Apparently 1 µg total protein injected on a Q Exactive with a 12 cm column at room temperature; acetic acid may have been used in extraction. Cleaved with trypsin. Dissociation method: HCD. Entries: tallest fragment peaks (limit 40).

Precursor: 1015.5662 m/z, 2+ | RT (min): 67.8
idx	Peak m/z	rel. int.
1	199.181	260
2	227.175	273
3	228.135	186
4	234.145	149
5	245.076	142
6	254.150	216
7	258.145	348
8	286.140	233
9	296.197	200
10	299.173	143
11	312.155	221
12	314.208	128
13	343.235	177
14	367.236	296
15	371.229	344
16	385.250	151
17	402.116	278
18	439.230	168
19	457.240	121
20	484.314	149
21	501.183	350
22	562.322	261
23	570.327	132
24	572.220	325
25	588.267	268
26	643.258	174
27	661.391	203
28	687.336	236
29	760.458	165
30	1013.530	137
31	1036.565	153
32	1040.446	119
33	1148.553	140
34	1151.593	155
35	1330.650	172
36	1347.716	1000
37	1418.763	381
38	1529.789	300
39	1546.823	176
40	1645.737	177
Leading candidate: ILSAVQAPVDFEVVNLTSK
Certainty: 0.99
Modified residues: none | Molecular formula: C92H152N22O29 | Calculated monoisotopic mass: 2029.1096 Da | Error: +4.1 ppm | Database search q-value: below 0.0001 | Measured neutral mass: 2029.118 Da | Order taken from the database: P8-V9, F11-E12, N15-T17, S18-K19
Interpreted peaks: 199.181 = a_2; 227.175 = b_2; 228.135 = internal-VQ; 234.145 = y_2; 258.145 = internal-SAV; 296.197 = b_3-18; 299.173 = internal-AVQ; 312.155 = internal-PVD; 314.208 = b_3; 367.236 = b_4-18; 371.229 = internal-LSAV; 385.250 = b_4; 484.314 = b_5; 562.322 = y_5; 588.267 = internal-PVDFE; 661.391 = y_6; 687.336 = internal-PVDFEV; 760.458 = y_7; 1036.565 = y_9; 1151.593 = y_10; 1347.716 = y_12; 1418.763 = y_13; 1529.789 = y_14-17; 1546.823 = y_14